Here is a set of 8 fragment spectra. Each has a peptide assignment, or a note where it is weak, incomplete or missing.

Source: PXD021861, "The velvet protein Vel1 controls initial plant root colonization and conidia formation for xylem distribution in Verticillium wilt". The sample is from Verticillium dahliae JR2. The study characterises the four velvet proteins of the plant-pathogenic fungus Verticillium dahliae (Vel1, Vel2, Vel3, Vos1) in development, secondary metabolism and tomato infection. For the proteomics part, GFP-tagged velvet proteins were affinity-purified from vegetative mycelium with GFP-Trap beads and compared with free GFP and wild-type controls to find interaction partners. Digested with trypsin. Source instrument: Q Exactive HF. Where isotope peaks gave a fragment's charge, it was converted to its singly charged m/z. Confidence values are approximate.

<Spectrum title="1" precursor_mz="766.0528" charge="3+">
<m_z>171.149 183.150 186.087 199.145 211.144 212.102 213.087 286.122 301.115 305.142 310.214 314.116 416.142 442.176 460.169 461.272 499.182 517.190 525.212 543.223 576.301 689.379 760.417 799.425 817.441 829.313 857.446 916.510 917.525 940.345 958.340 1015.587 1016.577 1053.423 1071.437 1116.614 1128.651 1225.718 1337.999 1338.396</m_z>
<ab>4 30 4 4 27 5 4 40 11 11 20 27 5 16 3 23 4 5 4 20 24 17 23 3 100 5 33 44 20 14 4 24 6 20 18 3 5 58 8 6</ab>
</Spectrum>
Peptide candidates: {"C(+39.99)GIQTDDGQLPIVVGAIDGVGTK": "leaning, 70%", "other": "doubtful, 30%"}
Fragment assignments: 171.149: internal-VV-CO | 183.150: internal-LP-CO | 186.087: internal-GQ | 199.145: internal-VV | 211.144: internal-LP | 286.122: a3 | 301.115: internal-DGQ | 310.214: internal-PIV | 314.116: b3 | 416.142: internal-DDGQ | 442.176: b4 | 460.169: internal-QTDD | 461.272: y5 | 525.212: b5-H2O | 543.223: b5 | 576.301: y6 | 689.379: y7 | 760.417: y8 | 799.425: y9-H2O | 817.441: y9 | 916.510: y10 | 940.345: b9-H2O | 958.340: b9 | 1015.587: y11 | 1053.423: b10-H2O | 1071.437: b10 | 1128.651: y12 | 1225.718: y13

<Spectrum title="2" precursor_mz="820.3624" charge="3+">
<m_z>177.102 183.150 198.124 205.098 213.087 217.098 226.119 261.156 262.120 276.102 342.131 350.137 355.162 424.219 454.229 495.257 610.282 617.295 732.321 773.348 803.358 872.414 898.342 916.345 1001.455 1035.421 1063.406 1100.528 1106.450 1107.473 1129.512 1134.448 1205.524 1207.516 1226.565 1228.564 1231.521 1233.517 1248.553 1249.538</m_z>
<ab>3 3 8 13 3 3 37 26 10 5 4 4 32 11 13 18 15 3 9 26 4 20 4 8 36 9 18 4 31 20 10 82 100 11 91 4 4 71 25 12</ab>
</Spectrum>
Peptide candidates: {"FGFNPDESFAVPQEVYDAYNK plus a sodium ion in place of a proton (+21.982 Da), site not determined": "fairly confident, 90%"}
Fragment assignments: 177.102: a2 | 198.124: internal-PQ-CO | 205.098: b2 | 226.119: internal-PQ | 261.156: y2 | 262.120: internal-FN | 350.137: internal-YDA | 355.162: internal-PQE | 424.219: y3 | 454.229: internal-VPQE | 495.257: y4 | 610.282: y5 | 617.295: internal-PQEVY | 732.321: internal-PQEVYD | 773.348: y6 | 872.414: y7 | 916.345: b8 | 1001.455: y8 | 1035.421: a9 | 1063.406: b9 | 1106.450: a10 | 1129.512: y9 | 1134.448: b10 | 1205.524: a11 | 1226.565: y10 | 1233.517: b11

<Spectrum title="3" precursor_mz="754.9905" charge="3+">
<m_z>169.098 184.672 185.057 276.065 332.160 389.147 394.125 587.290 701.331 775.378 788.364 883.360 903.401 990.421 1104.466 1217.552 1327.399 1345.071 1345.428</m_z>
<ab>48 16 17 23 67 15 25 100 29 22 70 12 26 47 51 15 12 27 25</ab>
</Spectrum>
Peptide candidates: {"DDYYSAPAYLNSN(+0.98)SNPNSNR": "fairly confident, 90%"}
Fragment assignments: 169.098: internal-AP | 332.160: internal-PAY | 394.125: b3 | 587.290: y5 | 701.331: y6 | 788.364: y7 | 990.421: y9 | 1104.466: y10 | 1217.552: y11

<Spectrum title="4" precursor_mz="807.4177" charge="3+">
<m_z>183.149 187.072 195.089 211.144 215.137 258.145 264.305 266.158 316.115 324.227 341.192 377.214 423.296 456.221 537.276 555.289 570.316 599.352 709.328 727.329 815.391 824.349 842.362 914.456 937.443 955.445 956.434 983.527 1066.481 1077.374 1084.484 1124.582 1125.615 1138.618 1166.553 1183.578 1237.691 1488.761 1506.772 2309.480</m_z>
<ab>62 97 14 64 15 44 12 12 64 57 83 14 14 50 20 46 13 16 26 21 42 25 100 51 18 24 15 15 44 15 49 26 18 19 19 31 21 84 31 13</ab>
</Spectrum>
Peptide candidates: {"GEELFTGVVPILVELDGDVN(-17.03)GHK": "tentative, 40%", "other": "tentative, 60%"}
Fragment assignments: 183.149: internal-PI-CO | 187.072: b2 | 195.089: internal-GH | 211.144: internal-PI | 258.145: internal-TGV | 316.115: b3 | 324.227: internal-PIL | 341.192: y3 | 423.296: internal-VPIL | 537.276: y5 | 709.328: y7 | 815.391: b8-H2O | 824.349: y8 | 914.456: b9-H2O | 937.443: y9 | 1066.481: y10 | 1124.582: b11-H2O | 1237.691: b12-H2O | 1488.761: y14

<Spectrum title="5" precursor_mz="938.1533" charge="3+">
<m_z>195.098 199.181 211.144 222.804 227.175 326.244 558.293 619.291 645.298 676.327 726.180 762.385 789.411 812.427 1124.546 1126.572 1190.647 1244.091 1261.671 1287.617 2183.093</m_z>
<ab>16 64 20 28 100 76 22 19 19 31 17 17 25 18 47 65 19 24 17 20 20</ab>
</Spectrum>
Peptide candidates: {"LLVLLDDVEEKEQYSTFLGDLESR as its M+1 isotope": "fairly confident, 85%", "other": "doubtful, 15%"}
Fragment assignments: 199.181: a2 | 227.175: b2 | 326.244: b3 | 676.327: y6 | 789.411: y7 | 1287.617: y11

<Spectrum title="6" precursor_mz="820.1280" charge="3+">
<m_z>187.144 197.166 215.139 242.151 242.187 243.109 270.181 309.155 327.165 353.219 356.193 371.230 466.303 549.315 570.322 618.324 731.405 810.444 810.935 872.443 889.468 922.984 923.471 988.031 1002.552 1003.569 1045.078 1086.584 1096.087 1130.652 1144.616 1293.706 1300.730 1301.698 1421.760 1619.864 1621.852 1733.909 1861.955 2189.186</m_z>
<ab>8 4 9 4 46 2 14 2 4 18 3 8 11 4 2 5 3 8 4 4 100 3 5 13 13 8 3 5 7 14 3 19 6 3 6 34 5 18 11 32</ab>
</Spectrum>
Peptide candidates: {"(+57.02)-IVTIIQNPTQYKIPGWFLNR": "leaning, 80%", "other": "doubtful, 20%"}
Fragment assignments: 187.144: internal-TI-CO | 215.139: internal-TI | 242.151: internal-IQ | 242.187: a2 | 243.109: internal-QN | 270.181: b2 | 309.155: internal-PTQ-H2O | 327.165: internal-PTQ | 353.219: b3-H2O | 356.193: internal-IQN | 371.230: b3 | 466.303: b4-H2O | 549.315: y4 | 618.324: internal-PTQYK | 731.405: internal-PTQYKI | 810.444: y13++ | 872.443: y7-NH3 | 889.468: y7 | 922.984: y15-NH3++ | 988.031: y16++ | 1002.552: y8 | 1086.584: y18-NH3++ | 1130.652: y9 | 1144.616: y19++ | 1293.706: y10 | 1421.760: y11 | 1619.864: y13 | 1733.909: y14 | 1861.955: y15 | 2189.186: y18

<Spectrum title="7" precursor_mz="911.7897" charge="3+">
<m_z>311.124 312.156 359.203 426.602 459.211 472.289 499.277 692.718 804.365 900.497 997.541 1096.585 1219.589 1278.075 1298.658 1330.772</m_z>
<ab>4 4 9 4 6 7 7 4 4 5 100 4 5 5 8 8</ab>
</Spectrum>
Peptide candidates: {"SERPRWSYTPEAM(+15.99)KAPFSPHITK as its M+1 isotope": "doubtful, 25%", "DTLEYLSLEDAALSDVPGGQSVLPSR as its M+1 isotope": "doubtful, 25%", "other": "tentative, 50%"}
The evidence is split between these peptides.
Fragment assignments (top candidate): 499.277: y9++ | 804.365: b13++ | 997.541: y9

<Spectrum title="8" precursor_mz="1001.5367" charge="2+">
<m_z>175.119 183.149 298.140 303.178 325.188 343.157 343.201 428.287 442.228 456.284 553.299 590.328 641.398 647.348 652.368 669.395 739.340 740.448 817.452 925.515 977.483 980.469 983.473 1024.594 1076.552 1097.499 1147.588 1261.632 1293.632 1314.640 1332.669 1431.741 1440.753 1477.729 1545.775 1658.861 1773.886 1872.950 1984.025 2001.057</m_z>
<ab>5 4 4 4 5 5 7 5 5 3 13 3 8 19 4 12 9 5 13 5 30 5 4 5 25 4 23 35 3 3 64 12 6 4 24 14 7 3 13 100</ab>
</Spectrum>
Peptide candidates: {"KVDLNVANAVC(+57.02)GIGSTVQR as its M+1 isotope": "confident, 99%"}
Fragment assignments: 175.119: y1 | 303.178: y2 | 325.188: b3-H2O | 343.201: b3 | 428.287: a4 | 442.228: internal-VDLN | 456.284: b4 | 553.299: b5-NH3 | 590.328: y5 | 641.398: a6 | 647.348: y6 | 652.368: b6-NH3 | 669.395: b6 | 817.452: y8 | 925.515: b9 | 977.483: y9 | 1076.552: y10 | 1147.588: y11 | 1261.632: y12 | 1332.669: y13 | 1431.741: y14 | 1545.775: y15 | 1658.861: y16 | 1773.886: y17 | 1872.950: y18 | 2001.057: precursor